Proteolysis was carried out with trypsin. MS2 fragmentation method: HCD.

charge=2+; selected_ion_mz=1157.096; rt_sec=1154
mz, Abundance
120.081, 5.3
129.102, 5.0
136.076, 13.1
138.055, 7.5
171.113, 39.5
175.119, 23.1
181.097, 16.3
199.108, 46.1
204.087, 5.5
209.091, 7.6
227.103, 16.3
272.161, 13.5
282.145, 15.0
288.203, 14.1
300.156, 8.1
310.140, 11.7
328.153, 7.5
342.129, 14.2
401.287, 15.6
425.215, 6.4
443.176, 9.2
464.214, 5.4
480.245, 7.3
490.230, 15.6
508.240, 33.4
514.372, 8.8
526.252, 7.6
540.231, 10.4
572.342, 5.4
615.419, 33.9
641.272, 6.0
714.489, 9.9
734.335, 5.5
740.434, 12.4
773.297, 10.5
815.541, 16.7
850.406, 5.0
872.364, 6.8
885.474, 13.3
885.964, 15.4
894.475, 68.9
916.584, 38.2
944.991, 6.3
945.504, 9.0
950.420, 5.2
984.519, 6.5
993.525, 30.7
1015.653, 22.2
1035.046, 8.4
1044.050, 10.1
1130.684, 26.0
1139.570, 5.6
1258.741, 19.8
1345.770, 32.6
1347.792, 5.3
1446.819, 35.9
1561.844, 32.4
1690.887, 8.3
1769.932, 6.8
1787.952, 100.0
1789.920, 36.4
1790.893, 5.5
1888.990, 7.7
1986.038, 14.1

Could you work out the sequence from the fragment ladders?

Neutral mass 2312.177 Da (precursor m/z 1157.096, 2+).

y series (read from the C-terminus; start 19.018, water plus a proton):
y1 175.119: +156.101 = R
y2 288.203: +113.084 = L/I
y3 401.287: +113.084 = L/I
y4 514.372: +113.085 = L/I
y5 615.419: +101.047 = T
y6 714.489: +99.070 = V
y7 815.541: +101.052 = T
y8 916.584: +101.043 = T
y9 1015.653: +99.069 = V
y10 1130.684: +115.031 = D
y11 1258.741: +128.057 = Q
y12 1345.770: +87.029 = S
y13 1446.819: +101.049 = T
y14 1561.844: +115.025 = D
y15 1690.887: +129.043 = E
y16 1787.952: +97.065 = P
y17 1888.990: +101.038 = T
y18 1986.038: +97.048 = P
From the last y ion to the whole peptide (MH+): 327.15 = an open gap

Here is the b series, read from the N-terminus and starting from a proton (1.007):
b2 227.103: +226.096 = a gap that fits E + P (order open)
b3 328.153: +101.050 = T
b5 526.252: +198.099 = a gap that fits P + T (order open)

Result: <gap 226.096>TPTPEDTSQDVTTVTLLLR, incomplete where a mass is shown. L is written for L/I.

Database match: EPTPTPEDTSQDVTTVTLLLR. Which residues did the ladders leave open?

226.096: EP, 226.095 by calculation
The peptide's calculated mass is 2312.175 Da.

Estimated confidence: 99%
Labelled peaks:
175.119,y1
288.203,y2
401.287,y3
514.372,y4
615.419,y5
714.489,y6
815.541,y7
916.584,y8
1015.653,y9
1130.684,y10
1258.741,y11
1345.770,y12
1446.819,y13
1561.844,y14
1690.887,y15
1787.952,y16
894.475,y16^2+
1888.990,y17
944.991,y17^2+
1986.038,y18
993.525,y18^2+
1044.050,y19^2+
227.103,b2
328.153,b3
526.252,b5
1769.932,y16-18
885.474,y16-18^2+
885.964,y16-17^2+
984.519,y18-18^2+
1035.046,y19-18^2+
209.091,b2-18
310.140,b3-18
508.240,b5-18
734.335,b7-18
950.420,b9-18
199.108,a2
300.156,a3
342.129,int. PED
443.176,int. TPED
540.231,int. PTPED